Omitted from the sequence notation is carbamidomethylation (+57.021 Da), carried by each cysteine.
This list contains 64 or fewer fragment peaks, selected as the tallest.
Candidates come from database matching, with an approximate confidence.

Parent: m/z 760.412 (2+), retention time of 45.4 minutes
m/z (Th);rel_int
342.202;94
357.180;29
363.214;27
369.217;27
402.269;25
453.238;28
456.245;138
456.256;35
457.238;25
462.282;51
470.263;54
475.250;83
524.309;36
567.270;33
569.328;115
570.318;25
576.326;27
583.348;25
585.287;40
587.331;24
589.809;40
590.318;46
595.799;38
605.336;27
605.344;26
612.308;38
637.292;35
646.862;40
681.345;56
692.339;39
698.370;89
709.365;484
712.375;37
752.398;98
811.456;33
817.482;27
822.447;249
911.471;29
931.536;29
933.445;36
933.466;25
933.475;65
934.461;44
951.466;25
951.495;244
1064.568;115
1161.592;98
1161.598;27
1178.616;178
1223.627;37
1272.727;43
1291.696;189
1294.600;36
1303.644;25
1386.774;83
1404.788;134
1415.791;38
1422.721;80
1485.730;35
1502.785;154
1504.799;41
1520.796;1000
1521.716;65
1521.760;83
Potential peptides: {"DLLNIELPHKVND": 0.99}
Elemental formula: C67H110N18O22 | Share of listed intensity explained: 54% | Bond coverage: 12 of 12 | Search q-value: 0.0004 | Termini: one end was not made by the enzyme
Peaks accounted for:
475.250 → y4+
612.308 → y5+
709.365 → y6+
822.447 → y7+
951.495 → y8+
1064.568 → y9+
1178.616 → y10+
589.809 → y10++
1291.696 → y11+
1404.788 → y12+
342.202 → b3+
456.245 → b4+
569.328 → b5+
698.370 → b6+
811.456 → b7+
587.331 → b10++
1272.727 → b11+
1386.774 → b12+
457.238 → y4-H2O+
692.339 → y6-NH3+
933.475 → y8-H2O+
934.461 → y8-NH3+
1161.592 → y10-NH3+
681.345 → b6-NH3+
363.214 → internal PHK
462.282 → internal PHKV
470.263 → internal LNIE
576.326 → internal PHKVN

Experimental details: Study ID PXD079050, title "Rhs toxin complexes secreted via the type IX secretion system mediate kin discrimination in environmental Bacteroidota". Sample source (organism): Chryseobacterium nematophagum. Sample details: material: culture supernatant (secreted proteins); genotype: wild type; time: overnight culture; extract: TCA precipitation. The enzyme used for digestion was trypsin. The spectra were recorded on timsTOF HT.